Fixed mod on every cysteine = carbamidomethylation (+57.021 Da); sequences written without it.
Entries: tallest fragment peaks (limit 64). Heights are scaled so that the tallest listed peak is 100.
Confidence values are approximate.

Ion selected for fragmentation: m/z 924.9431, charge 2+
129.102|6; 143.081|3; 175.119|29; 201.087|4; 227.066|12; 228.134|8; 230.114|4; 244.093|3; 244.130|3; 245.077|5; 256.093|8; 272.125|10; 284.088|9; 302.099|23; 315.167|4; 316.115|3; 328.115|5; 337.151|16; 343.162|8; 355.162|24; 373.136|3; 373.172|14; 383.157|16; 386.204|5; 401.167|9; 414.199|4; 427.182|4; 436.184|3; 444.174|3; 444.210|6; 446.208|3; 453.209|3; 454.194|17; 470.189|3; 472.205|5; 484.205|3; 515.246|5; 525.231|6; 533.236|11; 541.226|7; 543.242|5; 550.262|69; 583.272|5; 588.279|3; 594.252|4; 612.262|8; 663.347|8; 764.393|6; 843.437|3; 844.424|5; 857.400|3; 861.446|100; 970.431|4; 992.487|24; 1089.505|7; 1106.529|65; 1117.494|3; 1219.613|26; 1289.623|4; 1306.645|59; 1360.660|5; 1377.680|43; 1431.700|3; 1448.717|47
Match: EN(+0.98)GVAASINMPTLPYDR
Confidence in the match: confident
Chemical formula: C79H125N21O28S
Theoretical neutral mass: 1847.8724 Da
Mass error: -0.4 ppm
Intensity explained: 86%
Bond coverage: 14 of 16
Precursor neutral mass: 1847.872 Da
Residues the ladder does not order: E1-N2, Y15-D16
Peak assignments: 175.119 is y1, 453.209 is y3, 550.262 is y4, 663.347 is y5, 764.393 is y6, 861.446 is y7, 992.487 is y8, 1106.529 is y9, 1219.613 is y10, 1306.645 is y11, 1377.680 is y12, 1448.717 is y13, 245.077 is b2, 302.099 is b3, 401.167 is b4, 472.205 is b5, 543.242 is b6, 857.400 is b9, 436.184 is y3-NH3, 533.236 is y4-NH3, 843.437 is y7-H2O, 844.424 is y7-NH3, 1089.505 is y9-NH3, 1289.623 is y11-NH3, 1360.660 is y12-NH3, 1431.700 is y13-NH3, 227.066 is b2-H2O, 284.088 is b3-H2O, 383.157 is b4-H2O, 454.194 is b5-H2O, 525.231 is b6-H2O, 612.262 is b7-H2O, 970.431 is b10-H2O, 373.172 is a4, 444.210 is a5, 515.246 is a6, 143.081 is internal AA, 228.134 is internal IN, 230.114 is internal AAS, 272.125 is internal N(+0.98)GV, 315.167 is internal SIN, 343.162 is internal N(+0.98)GVA, 386.204 is internal ASIN, 446.208 is internal SINM

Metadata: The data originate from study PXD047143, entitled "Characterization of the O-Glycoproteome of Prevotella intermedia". Organism of origin: Prevotella intermedia ATCC 25611 = DSM 20706. Conditions of this sample: strain: ATCC 25611. The protease used was trypsin. Run on Orbitrap Fusion Lumos.